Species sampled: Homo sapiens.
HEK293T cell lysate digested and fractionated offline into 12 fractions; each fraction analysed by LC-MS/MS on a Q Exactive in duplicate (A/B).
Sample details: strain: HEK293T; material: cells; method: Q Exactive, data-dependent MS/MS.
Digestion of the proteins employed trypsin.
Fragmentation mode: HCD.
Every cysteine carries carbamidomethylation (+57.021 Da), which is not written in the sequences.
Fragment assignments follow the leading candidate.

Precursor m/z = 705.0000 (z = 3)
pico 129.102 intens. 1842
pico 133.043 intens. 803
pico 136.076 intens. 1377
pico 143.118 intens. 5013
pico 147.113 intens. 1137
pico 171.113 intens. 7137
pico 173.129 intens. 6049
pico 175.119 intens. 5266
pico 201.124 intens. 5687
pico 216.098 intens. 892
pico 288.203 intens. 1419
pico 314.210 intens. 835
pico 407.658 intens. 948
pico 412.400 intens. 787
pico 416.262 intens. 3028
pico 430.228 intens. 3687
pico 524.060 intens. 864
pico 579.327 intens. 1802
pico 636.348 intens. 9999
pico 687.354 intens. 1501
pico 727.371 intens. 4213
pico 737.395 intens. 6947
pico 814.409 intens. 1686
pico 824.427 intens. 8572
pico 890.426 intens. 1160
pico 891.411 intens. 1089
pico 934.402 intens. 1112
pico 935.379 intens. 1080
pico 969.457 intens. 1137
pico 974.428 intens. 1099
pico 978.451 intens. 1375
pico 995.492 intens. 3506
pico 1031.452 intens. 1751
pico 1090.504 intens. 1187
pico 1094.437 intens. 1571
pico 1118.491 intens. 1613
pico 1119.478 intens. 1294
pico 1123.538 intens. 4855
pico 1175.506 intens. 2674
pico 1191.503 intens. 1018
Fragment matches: 175.119 = y1, 288.203 = y2, 416.262 = y3, 579.327 = y4, 636.348 = y5, 737.395 = y6, 824.427 = y7, 995.492 = y9, 171.113 = b2, 727.371 = b7, 814.409 = b8, 974.428 = b9, 1031.452 = b10, 1118.491 = b11, 1175.506 = b12, 143.118 = a2, 133.043 = imm C(cam), 136.076 = imm Y
Interpretation: VAAERAESCGSGNSTGYQIR [99%]
Chemical formula: C84H137N29O33S; Intensity explained: 62%; Bonds covered: 14 of 19